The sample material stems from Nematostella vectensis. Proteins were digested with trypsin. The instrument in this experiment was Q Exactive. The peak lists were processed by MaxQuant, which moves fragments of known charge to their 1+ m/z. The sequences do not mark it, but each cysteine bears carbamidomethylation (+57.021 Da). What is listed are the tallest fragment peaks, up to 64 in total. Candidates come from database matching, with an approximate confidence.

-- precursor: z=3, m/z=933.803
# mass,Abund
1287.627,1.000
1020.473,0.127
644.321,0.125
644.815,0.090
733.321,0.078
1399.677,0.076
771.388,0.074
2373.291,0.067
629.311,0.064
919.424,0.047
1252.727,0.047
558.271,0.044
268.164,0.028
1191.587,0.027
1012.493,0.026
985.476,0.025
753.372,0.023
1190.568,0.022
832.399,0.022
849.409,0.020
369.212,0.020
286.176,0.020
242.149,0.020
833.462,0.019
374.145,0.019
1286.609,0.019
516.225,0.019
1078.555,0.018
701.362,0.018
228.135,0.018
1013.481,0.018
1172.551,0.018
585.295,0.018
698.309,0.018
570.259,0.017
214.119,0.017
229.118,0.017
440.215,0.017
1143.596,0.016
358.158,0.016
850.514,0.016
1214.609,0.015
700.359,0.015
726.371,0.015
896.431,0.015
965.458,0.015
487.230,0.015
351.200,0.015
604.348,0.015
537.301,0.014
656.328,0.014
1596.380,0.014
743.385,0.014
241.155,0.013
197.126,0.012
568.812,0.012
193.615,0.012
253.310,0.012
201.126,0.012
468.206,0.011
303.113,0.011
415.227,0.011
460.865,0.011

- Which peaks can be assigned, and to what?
  * 214.119 = VN internal
* 228.135 = NI internal
* 229.118 = VE internal
* 268.164 = b3-H2O+
* 286.176 = b3+
* 303.113 = AAC internal
* 358.158 = y5-H2O++
* 369.212 = PGIT internal
* 415.227 = b4+
* 487.230 = CVNL internal
* 558.271 = y9-H2O++
* 570.259 = y4+
* 644.321 = y11++
* 733.321 = y5+
* 753.372 = b7-H2O+
* 771.388 = b7+
* 832.399 = y6+
* 896.431 = b9-NH3+
* 919.424 = y7+
* 1020.473 = y8+
* 1172.551 = b11+
* 1190.568 = y10+
* 1286.609 = b12+
* 1287.627 = y11+
* 1399.677 = b13+

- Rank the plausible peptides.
  SVVEENIAACVNLIPGITSVYMYEK
Confidence: high
Alternatives: nothing close

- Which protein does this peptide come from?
  Protein CutA homolog (NEMVEDRAFT_v1g247162, A7SSM1), residues 29 to 53.

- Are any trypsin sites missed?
  No missed sites.

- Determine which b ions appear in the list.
  b3, b4, b7, b11, b12 and b13.